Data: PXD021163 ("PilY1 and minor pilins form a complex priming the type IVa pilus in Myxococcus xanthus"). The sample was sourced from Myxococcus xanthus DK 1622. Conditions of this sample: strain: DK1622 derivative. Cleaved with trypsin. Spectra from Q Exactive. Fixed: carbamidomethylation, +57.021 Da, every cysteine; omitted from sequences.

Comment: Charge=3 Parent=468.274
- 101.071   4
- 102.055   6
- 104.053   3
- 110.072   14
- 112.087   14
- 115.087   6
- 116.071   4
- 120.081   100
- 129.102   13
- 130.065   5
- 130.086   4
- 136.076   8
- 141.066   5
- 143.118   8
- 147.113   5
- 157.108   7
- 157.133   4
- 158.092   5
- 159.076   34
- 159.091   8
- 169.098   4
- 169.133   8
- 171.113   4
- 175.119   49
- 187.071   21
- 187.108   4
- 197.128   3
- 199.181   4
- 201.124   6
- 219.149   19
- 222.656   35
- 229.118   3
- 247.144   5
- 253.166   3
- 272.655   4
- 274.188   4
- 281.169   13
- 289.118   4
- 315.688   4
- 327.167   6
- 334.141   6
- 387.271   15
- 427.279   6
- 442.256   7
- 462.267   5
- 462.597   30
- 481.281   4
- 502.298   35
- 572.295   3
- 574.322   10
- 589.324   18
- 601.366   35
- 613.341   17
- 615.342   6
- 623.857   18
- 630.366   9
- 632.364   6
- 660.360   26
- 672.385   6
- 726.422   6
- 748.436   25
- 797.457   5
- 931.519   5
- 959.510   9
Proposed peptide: RVWFALGELRR (0.99)
Elemental formula: C65H103N21O14 | Monoisotopic mass: 1401.7993 Da | Intensity explained: 63% | Bonds covered: 8 of 10 | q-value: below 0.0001 | Organism: Myxococcus xanthus | Precursor neutral mass: 1401.800 Da
Peak labels:
* 175.12 = y1
* 222.66 = y3^2
* 630.37 = y5
* 315.69 = y5^2
* 481.28 = y8^2
* 574.32 = y9^2
* 623.86 = y10^2
* 442.26 = b3
* 589.32 = b4
* 660.36 = b5
* 959.51 = b8
* 157.11 = y1-H2O
* 158.09 = y1-NH3
* 427.28 = y3-NH3
* 613.34 = y5-NH3
* 726.42 = y6-NH3
* 797.46 = y7-NH3
* 615.34 = y10-NH3^2
* 120.08 = b2-NH3^2
* 572.30 = b4-NH3
* 632.36 = a5
* 931.52 = a8
* 462.27 = parent-H2O^3
* 462.60 = parent-NH3^3
* 143.12 = internal LG-CO
* 159.08 = internal GE-CO
* 171.11 = internal LG
* 187.07 = internal GE
* 102.06 = E immonium
* 112.09 = R-NH3 immonium
* 159.09 = W immonium